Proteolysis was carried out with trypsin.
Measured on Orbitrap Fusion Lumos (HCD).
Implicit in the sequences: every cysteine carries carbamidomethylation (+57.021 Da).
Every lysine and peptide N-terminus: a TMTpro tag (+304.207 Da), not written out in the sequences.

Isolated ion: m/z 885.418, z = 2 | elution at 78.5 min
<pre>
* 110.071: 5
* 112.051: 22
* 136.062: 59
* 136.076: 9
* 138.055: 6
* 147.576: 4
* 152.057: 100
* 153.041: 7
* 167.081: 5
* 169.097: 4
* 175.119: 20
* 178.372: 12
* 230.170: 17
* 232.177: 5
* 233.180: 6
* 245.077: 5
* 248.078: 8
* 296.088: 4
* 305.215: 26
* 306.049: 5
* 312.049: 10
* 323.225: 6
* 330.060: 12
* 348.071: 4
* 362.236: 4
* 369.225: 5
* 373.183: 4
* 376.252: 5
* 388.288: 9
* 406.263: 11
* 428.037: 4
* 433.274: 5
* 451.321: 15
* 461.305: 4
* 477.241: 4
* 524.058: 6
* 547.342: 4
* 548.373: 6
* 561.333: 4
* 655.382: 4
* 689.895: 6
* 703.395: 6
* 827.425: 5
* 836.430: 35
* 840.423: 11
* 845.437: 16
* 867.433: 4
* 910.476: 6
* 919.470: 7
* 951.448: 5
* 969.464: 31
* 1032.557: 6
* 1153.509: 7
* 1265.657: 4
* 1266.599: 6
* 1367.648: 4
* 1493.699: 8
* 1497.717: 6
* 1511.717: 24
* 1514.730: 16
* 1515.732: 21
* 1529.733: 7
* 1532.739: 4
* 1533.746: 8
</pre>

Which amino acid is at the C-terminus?
Arginine (R).

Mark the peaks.
136.076 Imm-Y; 175.119 y1; 305.215 cleaved tag; 373.183 y3-NH3; 406.263 b1; 477.241 y4; 703.395 b4-H3PO4; 836.430 precursor-H3PO4++; 840.423 y7; 919.470 b6-H3PO4; 951.448 y8-H2O; 969.464 y8; 1032.557 b7-H3PO4; 1153.509 y10-H3PO4; 1266.599 y11-H3PO4

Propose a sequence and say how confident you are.
TLS(+79.97)DESIYSSQR - confident

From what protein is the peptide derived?
Signal-induced proliferation-associated 1-like protein 1 (Sipa1l1, Q8C0T5), residues 1562 to 1573.

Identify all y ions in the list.
y1, y4, y7 and y8.

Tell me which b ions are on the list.
b1.

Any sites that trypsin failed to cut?
Count: 0.